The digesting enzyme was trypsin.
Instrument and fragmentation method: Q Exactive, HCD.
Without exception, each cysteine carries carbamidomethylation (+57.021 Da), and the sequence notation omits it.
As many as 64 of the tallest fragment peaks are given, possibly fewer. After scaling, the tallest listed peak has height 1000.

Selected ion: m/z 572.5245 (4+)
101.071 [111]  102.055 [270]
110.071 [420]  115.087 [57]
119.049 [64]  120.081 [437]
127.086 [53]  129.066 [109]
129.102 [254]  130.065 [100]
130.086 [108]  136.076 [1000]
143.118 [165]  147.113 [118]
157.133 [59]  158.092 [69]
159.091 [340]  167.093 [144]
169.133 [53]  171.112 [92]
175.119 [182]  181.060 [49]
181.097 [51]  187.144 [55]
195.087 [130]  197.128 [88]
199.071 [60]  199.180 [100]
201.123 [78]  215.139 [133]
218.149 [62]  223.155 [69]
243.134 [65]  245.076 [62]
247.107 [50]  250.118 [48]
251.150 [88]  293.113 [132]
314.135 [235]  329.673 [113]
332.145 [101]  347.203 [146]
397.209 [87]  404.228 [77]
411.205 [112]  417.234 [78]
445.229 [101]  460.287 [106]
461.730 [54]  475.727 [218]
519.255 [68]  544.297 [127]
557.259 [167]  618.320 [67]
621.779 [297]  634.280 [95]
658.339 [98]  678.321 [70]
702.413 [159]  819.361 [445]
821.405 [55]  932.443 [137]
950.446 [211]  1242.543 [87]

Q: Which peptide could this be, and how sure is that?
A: HGHIVNYEYEILGQDDWAK
Confidence: 99%

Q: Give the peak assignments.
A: immonium Q = 101.071; immonium E = 102.055; immonium H = 110.071; y1-H2O = 129.102; y1-NH3 = 130.086; immonium Y = 136.076; internal LG-CO = 143.118; y1 = 147.113; immonium W = 159.091; a2 = 167.093; internal LG = 171.112; b2 = 195.087; y2-NH3 = 201.123; internal EI-CO = 215.139; y2 = 218.149; internal HI-CO = 223.155; internal EI = 243.134; internal HI = 251.150; internal YE = 293.113; b3-H2O = 314.135; b6++ = 329.673; b3 = 332.145; y3 = 404.228; b7++ = 411.205; a4 = 417.234; b4 = 445.229; b8++ = 475.727; y4 = 519.255; b5 = 544.297; b9++ = 557.259; b10++ = 621.779; y5 = 634.280; b6 = 658.339; b11++ = 678.321; y7 = 819.361; b7 = 821.405; y8 = 932.443; b8 = 950.446; b10 = 1242.543

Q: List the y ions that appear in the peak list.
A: y1, y2, y3, y4, y5, y7 and y8.

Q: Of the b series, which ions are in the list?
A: b2, b3, b4, b5, b6, b7, b8, b9, b10 and b11.

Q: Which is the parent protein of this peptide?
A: Fibronectin type III domain containing protein (Bm4801, A0A4E9F3V9), residues 2041 to 2059.

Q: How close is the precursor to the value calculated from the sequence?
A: A theoretical m/z of 572.5249 puts the error at -0.7 ppm.